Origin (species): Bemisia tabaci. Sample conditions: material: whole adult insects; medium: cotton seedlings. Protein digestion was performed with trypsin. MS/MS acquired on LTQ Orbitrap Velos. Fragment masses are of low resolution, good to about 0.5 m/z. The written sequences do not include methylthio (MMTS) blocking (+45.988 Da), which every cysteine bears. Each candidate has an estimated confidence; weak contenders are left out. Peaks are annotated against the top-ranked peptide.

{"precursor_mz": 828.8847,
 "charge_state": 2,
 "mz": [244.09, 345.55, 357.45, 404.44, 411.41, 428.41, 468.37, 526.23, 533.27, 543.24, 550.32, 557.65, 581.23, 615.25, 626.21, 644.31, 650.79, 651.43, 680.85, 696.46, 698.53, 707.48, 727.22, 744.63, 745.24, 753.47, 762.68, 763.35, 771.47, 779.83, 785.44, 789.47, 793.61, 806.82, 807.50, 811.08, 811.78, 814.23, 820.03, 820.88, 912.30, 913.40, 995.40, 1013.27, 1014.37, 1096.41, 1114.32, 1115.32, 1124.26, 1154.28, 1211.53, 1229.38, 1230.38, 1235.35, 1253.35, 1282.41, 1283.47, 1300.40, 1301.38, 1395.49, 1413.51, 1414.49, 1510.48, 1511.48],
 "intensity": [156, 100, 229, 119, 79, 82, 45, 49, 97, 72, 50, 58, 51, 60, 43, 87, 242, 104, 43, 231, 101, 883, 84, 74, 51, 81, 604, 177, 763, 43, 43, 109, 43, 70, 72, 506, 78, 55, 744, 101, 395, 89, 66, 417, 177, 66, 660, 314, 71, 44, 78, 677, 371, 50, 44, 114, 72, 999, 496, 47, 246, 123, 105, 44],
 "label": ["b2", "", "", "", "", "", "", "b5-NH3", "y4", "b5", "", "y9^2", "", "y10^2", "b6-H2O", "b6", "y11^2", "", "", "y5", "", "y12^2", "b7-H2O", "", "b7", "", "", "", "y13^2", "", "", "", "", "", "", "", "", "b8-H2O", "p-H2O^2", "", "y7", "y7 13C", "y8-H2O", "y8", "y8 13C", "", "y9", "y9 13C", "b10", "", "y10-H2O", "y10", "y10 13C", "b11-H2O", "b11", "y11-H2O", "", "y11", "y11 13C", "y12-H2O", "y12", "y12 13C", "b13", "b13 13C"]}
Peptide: DQIADTTSEYEKEK [almost certain]
PTMs: none; Elemental formula: C69H109N17O30; Monoisotopic mass: 1655.7526 Da; Precursor mass error: +1.3 ppm; Share of listed intensity explained: 74%; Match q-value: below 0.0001; Protein: Heat shock protein 60 (BEMITA_LOCUS8461, A0A7S5HG04); Taxon: Bemisia tabaci; Neutral mass: 1655.755 Da; Order not shown by the fragments: S8-E9, K12-E13